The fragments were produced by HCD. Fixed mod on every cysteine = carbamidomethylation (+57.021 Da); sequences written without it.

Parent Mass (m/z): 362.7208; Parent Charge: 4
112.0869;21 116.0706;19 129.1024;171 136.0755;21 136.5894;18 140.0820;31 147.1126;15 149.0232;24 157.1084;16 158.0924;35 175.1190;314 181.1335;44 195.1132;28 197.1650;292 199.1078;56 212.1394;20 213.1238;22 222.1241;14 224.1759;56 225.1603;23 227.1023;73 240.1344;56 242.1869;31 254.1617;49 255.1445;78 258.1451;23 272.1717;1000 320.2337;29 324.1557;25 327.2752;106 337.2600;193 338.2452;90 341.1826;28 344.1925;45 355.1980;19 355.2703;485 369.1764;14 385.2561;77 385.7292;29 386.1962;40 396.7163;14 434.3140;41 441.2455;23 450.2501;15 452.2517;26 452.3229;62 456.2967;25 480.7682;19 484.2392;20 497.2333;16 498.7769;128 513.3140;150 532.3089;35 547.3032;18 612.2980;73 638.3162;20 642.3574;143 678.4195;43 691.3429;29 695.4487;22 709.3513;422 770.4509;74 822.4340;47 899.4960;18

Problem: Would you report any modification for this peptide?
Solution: No reportable modification.

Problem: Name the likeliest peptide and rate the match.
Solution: KILPPEKEGALPR (99%)

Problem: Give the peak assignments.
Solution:
112.09	imm R-NH3
136.59	y2++
157.11	y1-H2O
158.09	y1-NH3
175.12	y1
195.11	PP internal
199.11	PE-CO internal
224.18	b2-H2O
225.16	b2-NH3
227.10	PE internal
240.13	EK-H2O internal
242.19	b2
254.16	y2-H2O
255.14	y2-NH3
258.15	EK internal
272.17	y2
324.16	PPE internal
327.28	a3
337.26	b3-H2O
338.25	b3-NH3
355.20	PEK internal
355.27	b3
385.26	y3
385.73	y7++
434.31	b4-H2O
441.25	y8-H2O++
450.25	y8++
452.25	PPEK internal
452.32	b4
456.30	y4
484.24	PEKE internal
498.78	y9++
513.31	y5
532.31	b10++
547.30	y10++
612.30	PEKEGA internal
638.32	PPEKEG internal
642.36	y6
678.42	b6
770.45	y7
899.50	y8